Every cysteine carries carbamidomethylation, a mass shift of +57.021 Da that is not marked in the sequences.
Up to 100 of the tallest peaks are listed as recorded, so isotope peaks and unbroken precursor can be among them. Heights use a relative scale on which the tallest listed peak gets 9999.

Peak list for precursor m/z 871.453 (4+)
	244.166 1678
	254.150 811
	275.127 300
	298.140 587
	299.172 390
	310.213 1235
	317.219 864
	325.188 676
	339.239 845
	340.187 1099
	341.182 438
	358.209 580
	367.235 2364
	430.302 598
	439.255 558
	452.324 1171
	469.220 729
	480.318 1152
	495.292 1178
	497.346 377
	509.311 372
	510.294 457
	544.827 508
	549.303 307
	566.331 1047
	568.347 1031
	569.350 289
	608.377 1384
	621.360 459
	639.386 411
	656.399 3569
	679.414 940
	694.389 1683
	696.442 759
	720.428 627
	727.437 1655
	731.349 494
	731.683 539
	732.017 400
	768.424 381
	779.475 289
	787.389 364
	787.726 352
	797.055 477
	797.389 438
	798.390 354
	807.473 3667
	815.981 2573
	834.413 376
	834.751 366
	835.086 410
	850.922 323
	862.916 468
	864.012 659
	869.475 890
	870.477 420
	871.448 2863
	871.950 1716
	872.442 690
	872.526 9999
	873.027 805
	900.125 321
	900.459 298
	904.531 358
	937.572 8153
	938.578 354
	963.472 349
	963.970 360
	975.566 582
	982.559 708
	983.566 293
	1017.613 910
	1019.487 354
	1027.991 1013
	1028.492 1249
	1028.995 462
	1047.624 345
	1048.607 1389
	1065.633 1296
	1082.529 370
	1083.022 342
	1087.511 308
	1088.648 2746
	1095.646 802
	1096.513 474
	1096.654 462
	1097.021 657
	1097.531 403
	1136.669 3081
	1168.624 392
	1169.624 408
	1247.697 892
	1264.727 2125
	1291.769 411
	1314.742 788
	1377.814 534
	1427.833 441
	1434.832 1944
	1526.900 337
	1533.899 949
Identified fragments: 244.166 = y2, 341.182 = y3-NH3, 358.209 = y3, 469.220 = b3, 568.347 = y5, 569.350 = y5 M+1, 639.386 = y6, 731.349 = b17³⁺, 731.683 = b17³⁺ M+1, 732.017 = b17³⁺ M+2, 768.424 = y7, 834.413 = b20³⁺, 834.751 = b20³⁺ M+1, 835.086 = b20³⁺ M+2, 869.475 = y8, 870.477 = y8 M+1, 871.448 = precursor⁴⁺, 963.472 = b15²⁺, 963.970 = b15²⁺ M+1, 982.559 = y9, 983.566 = y9 M+1, 1019.487 = b16-NH3²⁺, 1027.991 = b16²⁺, 1028.492 = b16²⁺ M+1, 1028.995 = b16²⁺ M+2, 1087.511 = b17-H2O²⁺, 1095.646 = y10, 1096.513 = b17²⁺, 1096.654 = y10 M+1, 1097.021 = b17²⁺ M+1, 1097.531 = b17²⁺ M+2, 1291.769 = y12
Peptide call: IW[Dioxidation]HHTFYNELRVAPEEHPVLLTEAPLNPK (40%)
Measured neutral mass: 3481.783 Da

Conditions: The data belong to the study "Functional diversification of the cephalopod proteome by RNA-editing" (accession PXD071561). The material is from Doryteuthis pealeii. Enzyme used for proteolysis: trypsin. Instrument used: Orbitrap Exploris 480. Fragmentation used: HCD.